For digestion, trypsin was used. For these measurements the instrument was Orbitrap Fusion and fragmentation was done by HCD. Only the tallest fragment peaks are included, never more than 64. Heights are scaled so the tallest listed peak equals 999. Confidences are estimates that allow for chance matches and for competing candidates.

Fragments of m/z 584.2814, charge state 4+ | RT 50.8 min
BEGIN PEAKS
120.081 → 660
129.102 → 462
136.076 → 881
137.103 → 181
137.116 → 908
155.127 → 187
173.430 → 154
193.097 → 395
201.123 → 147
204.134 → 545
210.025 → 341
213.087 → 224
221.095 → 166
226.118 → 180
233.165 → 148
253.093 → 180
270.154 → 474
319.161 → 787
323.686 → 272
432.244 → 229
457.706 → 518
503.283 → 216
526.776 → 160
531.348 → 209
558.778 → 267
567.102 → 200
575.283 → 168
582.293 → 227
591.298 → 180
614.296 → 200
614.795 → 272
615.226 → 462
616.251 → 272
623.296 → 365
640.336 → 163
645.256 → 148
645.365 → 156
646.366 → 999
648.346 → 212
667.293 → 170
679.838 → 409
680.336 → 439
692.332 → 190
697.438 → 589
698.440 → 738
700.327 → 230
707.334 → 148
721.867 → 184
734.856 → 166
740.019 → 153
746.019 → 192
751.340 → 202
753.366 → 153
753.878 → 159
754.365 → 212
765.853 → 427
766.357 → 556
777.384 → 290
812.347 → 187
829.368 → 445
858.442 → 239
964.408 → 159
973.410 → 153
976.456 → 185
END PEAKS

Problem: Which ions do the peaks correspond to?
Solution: y(3)+ 319.161 | imm F 120.081 | b(13)-NH3++ isotope 766.357 | y(2)+ 204.134 | y(1)-H2O+ 129.102 | b(7)+ 829.368 | y(12)++ isotope 680.336 | b(13)-NH3++ 765.853 | y(12)++ 679.838 | y(11)++ 623.296 | y(11)-H2O++ isotope 614.795 | y(10)++ 558.778 | b(6)+ 700.327 | y(4)+ 432.244 | y(5)+ 503.283 | y(11)-H2O++ 614.296 | b(7)-NH3+ 812.347 | y(11)-CH4SO++ 591.298 | y(6)+ 640.336 | y(10)-CH4SO++ 526.776 | y(13)++ 753.366

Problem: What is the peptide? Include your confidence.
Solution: VNKDNEEFLESNKM[+15.9949]HAIN[+0.9840]GK 98%

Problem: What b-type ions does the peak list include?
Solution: b6 and b7.

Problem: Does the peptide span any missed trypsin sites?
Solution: 2 missed, following K3 and K13.

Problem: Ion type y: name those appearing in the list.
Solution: y2, y3, y4, y5, y6, y10, y11, y12 and y13.

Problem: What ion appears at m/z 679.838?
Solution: At m/z 679.838 the ion is y(12)++, which denotes the last 12 residues (LESNKMHAINGK), charge 2+.